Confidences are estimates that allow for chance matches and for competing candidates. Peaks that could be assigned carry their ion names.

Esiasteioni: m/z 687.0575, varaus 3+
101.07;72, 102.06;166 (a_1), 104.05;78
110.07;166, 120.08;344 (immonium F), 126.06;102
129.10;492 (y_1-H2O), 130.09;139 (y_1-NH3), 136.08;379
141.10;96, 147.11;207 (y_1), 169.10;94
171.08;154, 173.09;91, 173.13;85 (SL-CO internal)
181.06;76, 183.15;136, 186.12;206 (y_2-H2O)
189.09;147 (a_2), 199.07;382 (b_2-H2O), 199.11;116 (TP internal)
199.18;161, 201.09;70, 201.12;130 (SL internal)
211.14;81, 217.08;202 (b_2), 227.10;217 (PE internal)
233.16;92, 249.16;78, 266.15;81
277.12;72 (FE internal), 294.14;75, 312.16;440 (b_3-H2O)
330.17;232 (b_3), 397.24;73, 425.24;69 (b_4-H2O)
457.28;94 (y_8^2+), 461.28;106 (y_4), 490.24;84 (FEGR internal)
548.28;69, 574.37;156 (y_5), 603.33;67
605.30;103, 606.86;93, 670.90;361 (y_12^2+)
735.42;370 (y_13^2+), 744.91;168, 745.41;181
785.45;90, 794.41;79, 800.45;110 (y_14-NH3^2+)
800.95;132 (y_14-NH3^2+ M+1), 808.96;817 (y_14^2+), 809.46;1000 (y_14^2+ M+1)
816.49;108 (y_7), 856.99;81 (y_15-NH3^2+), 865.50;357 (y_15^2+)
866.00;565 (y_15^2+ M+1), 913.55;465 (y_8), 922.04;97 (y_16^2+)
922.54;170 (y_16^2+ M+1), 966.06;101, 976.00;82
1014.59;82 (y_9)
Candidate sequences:
  ESLLFEGRITPELLTRGK [99%]
PTMs: none | Molecular formula: C92H155N25O28 | Theoretical neutral mass: 2058.1473 Da | Cleavages seen: 11 of 17 | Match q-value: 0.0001 | Source protein: Hexokinase-1 (Hk1, P17710) | Taxon: Mus musculus | Precursor neutral mass: 2058.151 Da

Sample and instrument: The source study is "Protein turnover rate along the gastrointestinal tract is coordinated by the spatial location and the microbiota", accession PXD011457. The sample derives from Mus musculus. Epithelial cells were lysed in boiling SDS buffer, digested with LysC by FASP and fractionated by SAX into pH fractions. Mucus samples were prepared by FASP with guanidinium chloride. Analysis was by nanoLC-MS/MS on a Q Exactive. Sample details: fraction: SAX fraction pH 3. Method used for fragmentation: HCD.